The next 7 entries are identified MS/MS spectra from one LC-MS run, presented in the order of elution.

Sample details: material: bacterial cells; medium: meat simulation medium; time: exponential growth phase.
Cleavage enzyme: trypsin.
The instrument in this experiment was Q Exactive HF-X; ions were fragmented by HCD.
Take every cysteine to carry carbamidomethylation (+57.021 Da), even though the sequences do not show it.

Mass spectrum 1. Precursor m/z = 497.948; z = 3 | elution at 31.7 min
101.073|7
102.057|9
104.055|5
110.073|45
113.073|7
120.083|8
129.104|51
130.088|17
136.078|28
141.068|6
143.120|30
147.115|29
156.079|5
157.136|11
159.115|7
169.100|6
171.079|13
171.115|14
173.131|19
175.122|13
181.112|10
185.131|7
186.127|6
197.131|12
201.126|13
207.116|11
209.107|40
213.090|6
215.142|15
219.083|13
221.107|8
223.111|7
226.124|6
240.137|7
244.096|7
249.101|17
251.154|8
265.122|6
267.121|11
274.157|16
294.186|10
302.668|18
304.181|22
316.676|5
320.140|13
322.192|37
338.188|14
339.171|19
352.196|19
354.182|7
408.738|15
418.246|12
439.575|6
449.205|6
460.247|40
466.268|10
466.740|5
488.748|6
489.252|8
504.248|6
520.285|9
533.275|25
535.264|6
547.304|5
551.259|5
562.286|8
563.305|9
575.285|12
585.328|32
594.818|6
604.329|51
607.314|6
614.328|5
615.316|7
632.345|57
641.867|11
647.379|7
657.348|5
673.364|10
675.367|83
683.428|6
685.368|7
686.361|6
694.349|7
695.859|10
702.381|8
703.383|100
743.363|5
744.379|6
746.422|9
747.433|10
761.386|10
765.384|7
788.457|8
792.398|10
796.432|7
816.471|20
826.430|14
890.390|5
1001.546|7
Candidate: HAIPAGGALAVDRDK isolated at M+1 (99%)
Taxon: Carnobacterium divergens
Annotation: 110.073 immonium H, 129.104 y1-H2O, 130.088 y1-NH3, 143.120 int(AV-CO), 147.115 y1, 157.136 int(AI-CO), 169.100 int(PA), 171.115 int(AV), 181.112 a2, 185.131 int(AI), 209.107 b2, 226.124 int(PAG), 274.157 b6²⁺, 302.668 b7²⁺, 304.181 b3-H2O, 316.676 y5²⁺, 322.192 b3, 338.188 b8²⁺, 352.196 y6²⁺, 354.182 int(PAGGA), 408.738 y7²⁺, 418.246 y3, 533.275 y4, 547.304 b6, 585.328 y12²⁺, 604.329 b7, 615.316 y5-NH3, 632.345 y5, 641.867 y13²⁺, 675.367 b8, 685.368 y6-H2O, 686.361 y6-NH3, 703.383 y6, 788.457 b9, 816.471 y7, 1001.546 y10

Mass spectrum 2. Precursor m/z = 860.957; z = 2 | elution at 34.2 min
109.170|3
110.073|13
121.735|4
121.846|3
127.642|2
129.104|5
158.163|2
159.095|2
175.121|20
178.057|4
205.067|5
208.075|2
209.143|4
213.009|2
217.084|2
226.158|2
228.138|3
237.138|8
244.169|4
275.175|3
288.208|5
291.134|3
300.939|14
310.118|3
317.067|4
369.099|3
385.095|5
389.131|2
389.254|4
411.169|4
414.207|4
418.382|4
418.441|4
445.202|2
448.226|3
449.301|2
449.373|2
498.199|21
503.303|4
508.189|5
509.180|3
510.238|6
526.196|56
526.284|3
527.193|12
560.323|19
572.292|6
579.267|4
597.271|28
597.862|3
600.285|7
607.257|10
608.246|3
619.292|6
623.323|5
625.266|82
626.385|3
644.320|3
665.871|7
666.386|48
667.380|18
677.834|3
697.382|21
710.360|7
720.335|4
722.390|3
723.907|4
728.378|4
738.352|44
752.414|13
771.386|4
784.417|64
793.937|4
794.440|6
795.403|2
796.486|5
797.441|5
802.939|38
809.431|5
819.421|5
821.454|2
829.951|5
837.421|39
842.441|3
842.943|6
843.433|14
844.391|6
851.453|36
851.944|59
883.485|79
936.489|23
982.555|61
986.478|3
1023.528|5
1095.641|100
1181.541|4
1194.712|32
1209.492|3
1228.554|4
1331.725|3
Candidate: DTGDHVLVVSHGNTIR isolated at M+1 (99%)
Annotation: 110.073 immonium H, 175.121 y1, 209.143 int(HV-CO), 217.084 b2, 237.138 int(HV), 288.208 y2, 310.118 int(GDH), 389.131 b4, 389.254 y3, 411.169 int(TGDH), 498.199 a5, 503.303 y4, 508.189 b5-H2O, 526.196 b5, 560.323 y5, 597.271 a6, 597.862 y11²⁺, 607.257 b6-H2O, 625.266 b6, 666.386 y12²⁺, 697.382 y6, 710.360 a7, 720.335 b7-H2O, 723.907 y13²⁺, 738.352 b7, 752.414 y14²⁺, 784.417 y7, 793.937 y15-H2O²⁺, 794.440 y15-H2O²⁺ 13C, 802.939 y15²⁺, 809.431 a8, 837.421 b8, 851.453 precursor-H2O²⁺, 851.944 precursor-NH3²⁺, 883.485 y8, 936.489 b9, 982.555 y9, 1023.528 b10, 1095.641 y10, 1194.712 y11

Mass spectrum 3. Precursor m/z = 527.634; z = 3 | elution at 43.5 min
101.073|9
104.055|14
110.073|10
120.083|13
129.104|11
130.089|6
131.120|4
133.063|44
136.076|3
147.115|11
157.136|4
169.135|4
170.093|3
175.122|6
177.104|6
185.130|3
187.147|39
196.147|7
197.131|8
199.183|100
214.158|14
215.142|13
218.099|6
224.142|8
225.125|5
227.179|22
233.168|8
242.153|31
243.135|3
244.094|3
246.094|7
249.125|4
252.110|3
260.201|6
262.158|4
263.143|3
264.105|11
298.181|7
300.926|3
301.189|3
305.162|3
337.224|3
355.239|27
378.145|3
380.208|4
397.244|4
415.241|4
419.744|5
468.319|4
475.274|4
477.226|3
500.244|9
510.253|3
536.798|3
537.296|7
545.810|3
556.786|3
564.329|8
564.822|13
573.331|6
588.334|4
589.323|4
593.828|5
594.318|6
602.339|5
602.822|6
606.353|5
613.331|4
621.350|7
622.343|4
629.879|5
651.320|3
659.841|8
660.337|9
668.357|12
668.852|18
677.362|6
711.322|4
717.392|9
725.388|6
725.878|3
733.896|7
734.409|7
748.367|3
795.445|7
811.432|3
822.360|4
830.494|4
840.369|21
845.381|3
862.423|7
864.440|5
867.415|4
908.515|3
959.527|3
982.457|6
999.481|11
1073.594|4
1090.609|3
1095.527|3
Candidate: IIQLIHNKLENMN isolated at M+1 (99%)
Annotation: 101.073 immonium Q, 104.055 immonium M, 110.073 immonium H, 133.063 y1, 199.183 a2, 227.179 b2, 246.094 y2-H2O, 264.105 y2, 337.224 b3-H2O, 355.239 b3, 378.145 y3, 380.208 int(HNK), 468.319 b4, 500.244 y8²⁺, 556.786 y9²⁺, 613.331 y10²⁺, 668.357 y11-H2O²⁺, 668.852 y11-NH3²⁺, 677.362 y11²⁺, 725.388 y12-NH3²⁺, 733.896 y12²⁺, 748.367 y6, 862.423 y7, 982.457 y8-NH3, 999.481 y8, 1095.527 y9-NH3

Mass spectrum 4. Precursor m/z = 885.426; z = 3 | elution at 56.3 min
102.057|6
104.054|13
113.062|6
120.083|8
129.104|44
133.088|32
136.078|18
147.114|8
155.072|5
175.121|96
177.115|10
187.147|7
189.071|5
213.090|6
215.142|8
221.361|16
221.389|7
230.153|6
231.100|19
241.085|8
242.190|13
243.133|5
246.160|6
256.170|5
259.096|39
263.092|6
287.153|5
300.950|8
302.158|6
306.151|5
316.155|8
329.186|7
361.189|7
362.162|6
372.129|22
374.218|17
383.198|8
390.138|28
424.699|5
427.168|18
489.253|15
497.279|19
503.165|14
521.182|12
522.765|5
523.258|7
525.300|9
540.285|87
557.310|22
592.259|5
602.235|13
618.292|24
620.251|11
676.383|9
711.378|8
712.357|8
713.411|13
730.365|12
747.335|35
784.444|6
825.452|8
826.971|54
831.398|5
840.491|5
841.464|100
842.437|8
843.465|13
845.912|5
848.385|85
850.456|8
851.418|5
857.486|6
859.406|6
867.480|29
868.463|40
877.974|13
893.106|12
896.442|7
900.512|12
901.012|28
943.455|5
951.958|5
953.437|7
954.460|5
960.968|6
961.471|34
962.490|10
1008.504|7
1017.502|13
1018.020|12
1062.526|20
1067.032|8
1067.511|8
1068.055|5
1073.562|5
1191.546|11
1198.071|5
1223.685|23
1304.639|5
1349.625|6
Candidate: EEMMVIETKEELETLTEEDQAR isolated at M+1 (99%)
Taxon: Carnobacterium divergens
Annotation: 102.057 a1, 104.054 immonium M, 175.121 y1, 231.100 a2, 241.085 b2-H2O, 246.160 y2, 259.096 b2, 362.162 int(MMV), 372.129 b3-H2O, 374.218 y3, 390.138 b3, 424.699 y7²⁺, 489.253 y4, 503.165 b4-H2O, 521.182 b4, 522.765 y9-H2O²⁺, 523.258 y9-NH3²⁺, 602.235 b5-H2O, 618.292 y5, 620.251 b5, 747.335 y6, 845.912 y14²⁺, 848.385 y7, 896.442 y15²⁺, 943.455 y8-H2O, 951.958 y16-H2O²⁺, 960.968 y16²⁺, 961.471 y8, 1008.504 y17-H2O²⁺, 1017.502 y17²⁺, 1062.526 y9, 1067.032 y18²⁺, 1191.546 y10, 1198.071 y20²⁺, 1304.639 y11, 1349.625 b11

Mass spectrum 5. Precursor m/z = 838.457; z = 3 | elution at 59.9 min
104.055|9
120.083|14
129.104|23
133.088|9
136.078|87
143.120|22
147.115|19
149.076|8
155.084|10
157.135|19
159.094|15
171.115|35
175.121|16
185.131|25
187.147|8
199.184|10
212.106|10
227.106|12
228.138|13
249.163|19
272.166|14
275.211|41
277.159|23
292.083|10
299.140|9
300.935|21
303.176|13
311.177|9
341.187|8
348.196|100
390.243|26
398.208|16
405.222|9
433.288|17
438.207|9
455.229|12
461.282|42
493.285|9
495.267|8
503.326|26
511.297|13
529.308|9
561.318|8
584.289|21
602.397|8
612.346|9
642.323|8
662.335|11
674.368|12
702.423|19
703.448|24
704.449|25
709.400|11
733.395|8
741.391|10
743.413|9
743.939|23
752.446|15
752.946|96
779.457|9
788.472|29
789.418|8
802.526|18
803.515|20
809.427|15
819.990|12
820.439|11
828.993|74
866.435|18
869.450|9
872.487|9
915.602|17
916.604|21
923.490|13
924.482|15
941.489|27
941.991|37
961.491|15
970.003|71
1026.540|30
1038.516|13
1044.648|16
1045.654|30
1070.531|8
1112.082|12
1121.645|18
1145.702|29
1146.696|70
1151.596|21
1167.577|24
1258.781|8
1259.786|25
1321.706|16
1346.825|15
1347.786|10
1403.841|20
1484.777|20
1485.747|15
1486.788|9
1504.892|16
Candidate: ALYLIGPSNVYGILDNGSNTFKR isolated at M+1 (99%)
Taxon: Carnobacterium divergens
Annotation: 120.083 immonium F, 136.078 immonium Y, 157.135 a2, 175.121 y1, 185.131 b2, 299.140 int(PSN), 348.196 b3, 390.243 int(LYL), 398.208 int(PSNV), 405.222 y7²⁺, 433.288 a4, 461.282 b4, 503.326 int(LYLI), 923.490 y8, 941.489 y17²⁺, 941.991 y17²⁺ 13C, 961.491 y18-NH3²⁺, 970.003 y18²⁺, 1026.540 y19²⁺, 1038.516 y9, 1151.596 y10, 1321.706 y12, 1484.777 y13

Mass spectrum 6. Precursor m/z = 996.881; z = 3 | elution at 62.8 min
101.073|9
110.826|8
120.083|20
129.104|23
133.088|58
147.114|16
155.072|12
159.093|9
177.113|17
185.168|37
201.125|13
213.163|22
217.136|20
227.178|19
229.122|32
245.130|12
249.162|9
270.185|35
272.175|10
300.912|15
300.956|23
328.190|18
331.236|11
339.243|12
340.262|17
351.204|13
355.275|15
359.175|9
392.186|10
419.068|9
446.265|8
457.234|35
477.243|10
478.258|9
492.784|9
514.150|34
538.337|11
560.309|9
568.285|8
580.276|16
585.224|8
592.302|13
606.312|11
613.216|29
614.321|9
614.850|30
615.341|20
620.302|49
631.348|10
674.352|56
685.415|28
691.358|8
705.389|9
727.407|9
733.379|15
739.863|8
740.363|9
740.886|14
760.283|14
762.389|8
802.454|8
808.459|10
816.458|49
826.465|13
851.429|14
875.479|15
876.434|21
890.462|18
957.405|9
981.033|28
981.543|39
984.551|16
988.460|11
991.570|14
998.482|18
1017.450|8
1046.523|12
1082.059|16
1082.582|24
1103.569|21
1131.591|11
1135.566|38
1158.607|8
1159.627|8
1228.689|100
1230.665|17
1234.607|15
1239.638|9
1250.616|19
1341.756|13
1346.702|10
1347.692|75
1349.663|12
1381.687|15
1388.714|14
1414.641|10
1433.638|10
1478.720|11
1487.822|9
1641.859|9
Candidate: IVGLQTDVPLKQAFMPFGGINMANN[Deamidated]ALK (98%)
Taxon: Carnobacterium divergens
Annotation: 101.073 immonium Q, 120.083 immonium F, 129.104 y1-H2O, 147.114 y1, 185.168 a2, 213.163 b2, 270.185 b3, 331.236 y3, 339.243 int(PLK), 359.175 int(PFGG), 446.265 y4, 538.337 int(PLKQA), 560.309 y5, 614.321 y6-NH3, 631.348 y6, 674.352 y13²⁺, 685.415 int(PLKQAF), 727.407 b7, 739.863 y14²⁺, 740.363 y14²⁺ 13C, 762.389 y7, 808.459 b8-H2O, 826.465 b8, 876.434 y8, 1046.523 y10, 1082.059 y20²⁺, 1103.569 y11, 1131.591 y21²⁺, 1239.638 y23²⁺, 1250.616 y12, 1347.692 y13, 1388.714 y26²⁺, 1478.720 y14

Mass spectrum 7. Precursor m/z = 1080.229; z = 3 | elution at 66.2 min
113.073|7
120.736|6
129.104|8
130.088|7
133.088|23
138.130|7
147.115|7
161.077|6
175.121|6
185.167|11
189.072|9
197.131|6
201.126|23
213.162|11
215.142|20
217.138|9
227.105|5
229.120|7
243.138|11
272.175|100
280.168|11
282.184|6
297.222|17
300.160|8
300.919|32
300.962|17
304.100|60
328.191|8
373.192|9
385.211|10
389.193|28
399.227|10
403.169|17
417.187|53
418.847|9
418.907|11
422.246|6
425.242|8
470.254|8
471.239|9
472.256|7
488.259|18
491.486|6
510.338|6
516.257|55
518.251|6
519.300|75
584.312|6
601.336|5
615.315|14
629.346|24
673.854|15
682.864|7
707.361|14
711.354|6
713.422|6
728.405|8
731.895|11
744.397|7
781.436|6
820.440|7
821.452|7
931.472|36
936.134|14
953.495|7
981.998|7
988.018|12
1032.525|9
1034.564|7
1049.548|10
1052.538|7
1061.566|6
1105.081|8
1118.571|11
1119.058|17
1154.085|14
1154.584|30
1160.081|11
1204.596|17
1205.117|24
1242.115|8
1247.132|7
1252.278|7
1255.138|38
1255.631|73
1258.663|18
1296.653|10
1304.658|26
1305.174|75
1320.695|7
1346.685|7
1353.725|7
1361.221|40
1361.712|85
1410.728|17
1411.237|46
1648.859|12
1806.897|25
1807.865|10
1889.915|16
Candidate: GMDIVIVTTANTDEESRELLTQLGMPFQK isolated at M+2 (85%); alternatively GMDIVIVTTAN[Deamidated]TDEESRELLTQLGMPFQK isolated at M+1 (10%)
Deamidation and a 13C precursor both add about 1 Da.
Taxon: Carnobacterium divergens
Annotation for the first candidate: 129.104 y1-H2O, 130.088 y1-NH3, 147.115 y1, 161.077 a2, 189.072 b2, 304.100 b3, 328.191 int(DIV), 373.192 int(PFQ), 389.193 a4, 417.187 b4, 422.246 y3, 488.259 a5, 516.257 b5, 519.300 y4, 629.346 b6, 707.361 y6, 728.405 b7, 820.440 y7, 931.472 y8-NH3, 953.495 y16²⁺, 1032.525 y9-NH3, 1049.548 y9, 1052.538 y18-H2O²⁺, 1118.571 y19²⁺, 1154.085 y20²⁺, 1154.584 y20²⁺ 13C, 1204.596 y21²⁺, 1255.138 y22²⁺, 1255.631 y22²⁺ 13C, 1304.658 y23²⁺, 1361.221 y24²⁺, 1361.712 y24²⁺ 13C, 1410.728 y25²⁺, 1411.237 y25²⁺ 13C